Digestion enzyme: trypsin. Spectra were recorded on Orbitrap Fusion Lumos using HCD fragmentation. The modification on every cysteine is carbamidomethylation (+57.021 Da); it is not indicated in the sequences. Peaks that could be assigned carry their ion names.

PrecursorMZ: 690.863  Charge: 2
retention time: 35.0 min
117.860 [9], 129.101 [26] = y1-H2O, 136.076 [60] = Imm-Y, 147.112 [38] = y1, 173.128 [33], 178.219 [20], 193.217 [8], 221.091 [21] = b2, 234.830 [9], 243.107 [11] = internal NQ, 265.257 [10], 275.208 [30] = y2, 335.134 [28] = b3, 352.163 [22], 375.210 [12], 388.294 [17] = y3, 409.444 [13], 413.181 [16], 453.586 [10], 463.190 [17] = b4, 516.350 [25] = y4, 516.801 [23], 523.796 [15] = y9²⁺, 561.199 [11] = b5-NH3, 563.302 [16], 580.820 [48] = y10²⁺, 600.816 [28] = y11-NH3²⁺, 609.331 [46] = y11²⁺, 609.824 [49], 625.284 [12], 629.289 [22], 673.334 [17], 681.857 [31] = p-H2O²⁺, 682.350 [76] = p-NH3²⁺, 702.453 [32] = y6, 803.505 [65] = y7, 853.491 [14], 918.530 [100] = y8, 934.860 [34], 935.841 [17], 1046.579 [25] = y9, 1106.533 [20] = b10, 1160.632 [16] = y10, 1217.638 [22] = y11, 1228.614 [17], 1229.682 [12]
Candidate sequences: {"YGNQDTSVQLKK": 0.99}
PTMs: none
Molecular formula: C59H97N17O21
Explained intensity: 67%
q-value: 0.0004
Precursor neutral mass: 1379.711 Da
Specificity: one end was not made by the enzyme
Residues the ladder does not order: S7-V8